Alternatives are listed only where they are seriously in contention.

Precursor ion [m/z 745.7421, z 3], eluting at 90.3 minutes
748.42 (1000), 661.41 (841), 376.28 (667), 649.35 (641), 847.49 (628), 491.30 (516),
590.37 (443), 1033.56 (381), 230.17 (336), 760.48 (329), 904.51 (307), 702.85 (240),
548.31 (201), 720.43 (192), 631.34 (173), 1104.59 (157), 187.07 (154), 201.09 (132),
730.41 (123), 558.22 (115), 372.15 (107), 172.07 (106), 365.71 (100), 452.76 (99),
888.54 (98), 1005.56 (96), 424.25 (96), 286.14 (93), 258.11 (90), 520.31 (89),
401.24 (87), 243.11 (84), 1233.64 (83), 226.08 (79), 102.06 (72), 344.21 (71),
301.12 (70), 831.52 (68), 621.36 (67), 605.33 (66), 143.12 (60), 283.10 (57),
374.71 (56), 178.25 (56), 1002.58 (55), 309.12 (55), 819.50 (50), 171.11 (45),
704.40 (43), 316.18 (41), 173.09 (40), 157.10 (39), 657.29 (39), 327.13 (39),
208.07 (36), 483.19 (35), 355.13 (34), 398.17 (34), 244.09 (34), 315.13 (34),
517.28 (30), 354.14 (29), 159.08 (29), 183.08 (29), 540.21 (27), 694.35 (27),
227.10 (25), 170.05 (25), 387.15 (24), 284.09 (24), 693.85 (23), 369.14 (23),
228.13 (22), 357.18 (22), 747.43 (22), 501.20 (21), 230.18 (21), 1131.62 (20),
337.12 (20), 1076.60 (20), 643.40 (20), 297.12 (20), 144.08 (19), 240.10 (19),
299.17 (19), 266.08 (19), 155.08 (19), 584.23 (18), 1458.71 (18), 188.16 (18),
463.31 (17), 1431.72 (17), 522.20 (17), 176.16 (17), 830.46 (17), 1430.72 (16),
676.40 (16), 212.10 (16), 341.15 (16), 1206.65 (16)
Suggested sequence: [TMT6plex]-NGFTVVGEAENGAVAVDK[TMT6plex] - 99%
Modified residues: a TMT 6/10/11-plex tag on the N-terminus and a TMT 6/10/11-plex tag on K18; Explained intensity: 84%; Bond coverage: 17 of 17; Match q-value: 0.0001; Source protein: Stage 0 sporulation protein A homolog (Dhaf_4140, B8FTQ6); Organism: Desulfitobacterium hafniense; Residues whose order the peaks leave open: none
Marked peaks: 376.28 is y1 +K[TMT6plex], 491.30 is y2 +D, 590.37 is y3 +V, 661.41 is y4 +A, 760.48 is y5 +V, 831.52 is y6 +A, 888.54 is y7 +G, 1002.58 is y8 +N, 1131.62 is y9 +E, 344.21 is b1 +[TMT6plex]-N, 401.24 is b2 +G, 548.31 is b3 +F, 649.35 is b4 +T, 748.42 is b5 +V, 847.49 is b6 +V, 904.51 is b7 +G, 1033.56 is b8 +E, 1104.59 is b9 +A, 1233.64 is b10 +E, 643.40 is y4-H2O, 631.34 is b4-H2O, 730.41 is b5-H2O, 830.46 is b6-NH3, 1458.71 is b13-NH3, 520.31 is a3, 621.36 is a4, 720.43 is a5, 819.50 is a6, 1005.56 is a8, 1076.60 is a9, 143.12 is internal AV-CO, 144.08 is internal NG-CO, 157.10 is internal VG, 159.08 is internal GE-CO, 171.11 is internal AV, 172.07 is internal NG, 173.09 is internal EA-CO, 183.08 is internal EA-H2O, 187.07 is internal GE, 201.09 is internal EA, 226.08 is internal EN-H2O, 228.13 is internal GAV, 240.10 is internal GEA-H2O, 243.11 is internal NGA, 244.09 is internal EN, 258.11 is internal GEA, 283.10 is internal ENG-H2O, 286.14 is internal VGE, 297.12 is internal AEN-H2O, 299.17 is internal GAVA, 301.12 is internal ENG, 315.13 is internal AEN, 357.18 is internal VGEA, 372.15 is internal AENG, 387.15 is internal GEAE, 102.06 is immonium E, 230.17 is intact tag

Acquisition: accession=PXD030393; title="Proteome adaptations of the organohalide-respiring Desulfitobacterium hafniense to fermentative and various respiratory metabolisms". Organism: Desulfitobacterium hafniense DCB-2. Sample conditions: strain: DCB-2; material: cells; extract: OFF-Gel peptide fraction; fraction: 01. Proteins were proteolysed with trypsin. The measurements used Orbitrap Fusion Lumos as the mass spectrometer and HCD for fragmentation.